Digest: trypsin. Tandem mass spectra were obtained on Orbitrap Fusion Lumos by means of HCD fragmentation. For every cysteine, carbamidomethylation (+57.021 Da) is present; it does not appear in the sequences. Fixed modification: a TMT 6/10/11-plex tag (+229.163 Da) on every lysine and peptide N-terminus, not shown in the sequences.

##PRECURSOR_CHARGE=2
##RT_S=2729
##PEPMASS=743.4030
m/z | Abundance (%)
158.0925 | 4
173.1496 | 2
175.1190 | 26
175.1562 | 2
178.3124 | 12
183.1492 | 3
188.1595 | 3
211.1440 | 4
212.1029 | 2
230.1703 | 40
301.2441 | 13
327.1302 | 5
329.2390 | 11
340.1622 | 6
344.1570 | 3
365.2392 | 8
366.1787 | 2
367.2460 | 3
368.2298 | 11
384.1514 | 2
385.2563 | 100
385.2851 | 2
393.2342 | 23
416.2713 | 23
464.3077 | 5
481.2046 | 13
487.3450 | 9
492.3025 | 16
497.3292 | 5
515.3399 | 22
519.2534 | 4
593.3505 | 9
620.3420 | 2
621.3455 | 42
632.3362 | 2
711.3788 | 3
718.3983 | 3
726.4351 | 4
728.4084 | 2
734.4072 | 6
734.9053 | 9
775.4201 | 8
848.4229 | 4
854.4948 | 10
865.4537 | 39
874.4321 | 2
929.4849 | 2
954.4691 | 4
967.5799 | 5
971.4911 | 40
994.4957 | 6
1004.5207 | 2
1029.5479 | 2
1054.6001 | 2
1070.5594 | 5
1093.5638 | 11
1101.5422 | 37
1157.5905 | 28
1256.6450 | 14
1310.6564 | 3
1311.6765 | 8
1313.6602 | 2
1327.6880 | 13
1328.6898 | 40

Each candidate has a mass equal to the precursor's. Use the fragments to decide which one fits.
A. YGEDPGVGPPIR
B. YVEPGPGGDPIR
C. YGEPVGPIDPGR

YVEPGPGGDPIR, candidate B.

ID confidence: 0.99
Fragment assignments: 158.0925 [y1-NH3] | 175.1190 [y1] | 183.1492 [int PI-CO] | 211.1440 [int PI] | 212.1029 [int GPG] | 230.1703 [whole tag] | 327.1302 [int PGGD] | 365.2392 [a1] | 366.1787 [int PGPGG] | 367.2460 [y3-H2O] | 368.2298 [y3-NH3] | 385.2563 [y3] | 393.2342 [b1] | 464.3077 [a2] | 481.2046 [int PGPGGD] | 492.3025 [b2] | 593.3505 [a3] | 621.3455 [b3] | 711.3788 [y7] | 718.3983 [b4] | 775.4201 [b5] | 848.4229 [y9-NH3] | 865.4537 [y9] | 994.4957 [y10] | 1093.5638 [y11] | 1101.5422 [b9] | 1311.6765 [b11]
Looks chimeric with: VSVPNQISAGER [z=2] - 416.2713 [b2] | 515.3399 [b3] | 519.2534 [y5] | 632.3362 [y6] | 726.4351 [b5] | 854.4948 [b6] | 967.5799 [b7] | 971.4911 [y9] | 1070.5594 [y10] | 1157.5905 [y11]